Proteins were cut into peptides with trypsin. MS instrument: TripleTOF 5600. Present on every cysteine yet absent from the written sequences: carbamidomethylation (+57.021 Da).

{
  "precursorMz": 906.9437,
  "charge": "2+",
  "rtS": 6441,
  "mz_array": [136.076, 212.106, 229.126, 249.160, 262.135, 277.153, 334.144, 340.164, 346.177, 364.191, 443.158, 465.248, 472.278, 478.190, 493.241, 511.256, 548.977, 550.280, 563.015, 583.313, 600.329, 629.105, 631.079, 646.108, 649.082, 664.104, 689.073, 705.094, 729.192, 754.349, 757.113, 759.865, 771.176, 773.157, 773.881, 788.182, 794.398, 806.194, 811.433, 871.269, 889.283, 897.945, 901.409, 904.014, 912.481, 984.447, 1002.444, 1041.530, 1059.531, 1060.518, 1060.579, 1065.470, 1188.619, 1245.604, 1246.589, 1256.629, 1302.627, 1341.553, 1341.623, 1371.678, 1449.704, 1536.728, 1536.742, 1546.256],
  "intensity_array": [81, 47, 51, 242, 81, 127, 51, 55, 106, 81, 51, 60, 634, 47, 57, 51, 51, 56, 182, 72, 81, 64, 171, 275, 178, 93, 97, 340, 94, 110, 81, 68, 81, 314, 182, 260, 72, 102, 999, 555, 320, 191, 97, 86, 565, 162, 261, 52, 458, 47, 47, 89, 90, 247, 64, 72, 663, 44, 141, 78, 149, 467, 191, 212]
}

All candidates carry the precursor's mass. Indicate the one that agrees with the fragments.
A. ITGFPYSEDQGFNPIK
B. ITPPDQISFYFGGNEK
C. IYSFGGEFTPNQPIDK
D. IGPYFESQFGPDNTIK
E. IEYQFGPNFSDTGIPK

C
Matched b and y ions per candidate: 0 for A, 0 for B, 17 for C, 0 for D and 0 for E.

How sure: very high
Peaks accounted for:
* 136.076 = immonium Y
* 249.160 = a2
* 262.135 = y2
* 277.153 = b2
* 340.164 = PNQ internal
* 346.177 = b3-H2O
* 364.191 = b3
* 472.278 = y4
* 493.241 = b4-H2O
* 511.256 = b4
* 583.313 = y5-NH3
* 600.329 = y5
* 754.349 = b7
* 759.865 = y14-H2O²⁺
* 794.398 = y7-NH3
* 811.433 = y7
* 897.945 = p-H2O²⁺
* 901.409 = b8
* 912.481 = y8
* 984.447 = b9-H2O
* 1002.444 = b9
* 1041.530 = y9-H2O
* 1059.531 = y9
* 1245.604 = y11
* 1302.627 = y12
* 1341.623 = b12
* 1449.704 = y13
* 1536.728 = y14